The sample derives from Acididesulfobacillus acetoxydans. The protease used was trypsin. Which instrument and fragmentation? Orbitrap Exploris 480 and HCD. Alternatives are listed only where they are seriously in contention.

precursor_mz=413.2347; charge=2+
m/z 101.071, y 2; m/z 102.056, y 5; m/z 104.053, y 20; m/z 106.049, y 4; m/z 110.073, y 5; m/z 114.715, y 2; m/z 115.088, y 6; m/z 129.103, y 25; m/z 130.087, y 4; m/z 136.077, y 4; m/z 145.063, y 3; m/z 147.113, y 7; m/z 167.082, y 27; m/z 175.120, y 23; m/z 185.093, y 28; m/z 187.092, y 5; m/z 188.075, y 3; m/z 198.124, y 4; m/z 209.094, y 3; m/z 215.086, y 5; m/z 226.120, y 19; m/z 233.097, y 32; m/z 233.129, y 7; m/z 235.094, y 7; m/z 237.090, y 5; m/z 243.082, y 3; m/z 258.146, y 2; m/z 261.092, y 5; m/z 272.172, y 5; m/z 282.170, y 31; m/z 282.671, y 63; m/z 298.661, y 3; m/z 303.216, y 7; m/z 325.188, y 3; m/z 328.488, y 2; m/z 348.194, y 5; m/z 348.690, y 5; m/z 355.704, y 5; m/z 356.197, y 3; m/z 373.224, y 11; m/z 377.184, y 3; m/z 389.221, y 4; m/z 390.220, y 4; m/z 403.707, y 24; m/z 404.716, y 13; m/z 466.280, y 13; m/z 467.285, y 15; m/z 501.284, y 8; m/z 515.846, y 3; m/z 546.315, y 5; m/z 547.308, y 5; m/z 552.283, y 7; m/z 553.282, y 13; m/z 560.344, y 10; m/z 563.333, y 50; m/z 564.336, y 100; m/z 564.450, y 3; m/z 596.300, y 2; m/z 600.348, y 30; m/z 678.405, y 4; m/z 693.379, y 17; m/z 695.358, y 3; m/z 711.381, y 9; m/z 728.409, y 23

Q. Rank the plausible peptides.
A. {"PQVQPTR": "95%"}

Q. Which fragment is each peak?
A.
immonium Q: 101.071
y1: 175.120
a2: 198.124
b2-NH3: 209.094
b2: 226.120
b3: 325.188
y6-H2O(2+): 355.704
y3-NH3: 356.197
y3: 373.224
precursor-NH3(2+): 404.716
y4: 501.284
y5: 600.348
y6-NH3: 711.381
y6: 728.409

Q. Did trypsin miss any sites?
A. No missed sites.

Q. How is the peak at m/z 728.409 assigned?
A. m/z 728.409 = y6; the last 6 residues (QVQPTR), charge 1+.

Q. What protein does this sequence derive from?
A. Translation initiation factor IF-3 (infC, A0A8S0XAJ7), residues 179 to 185.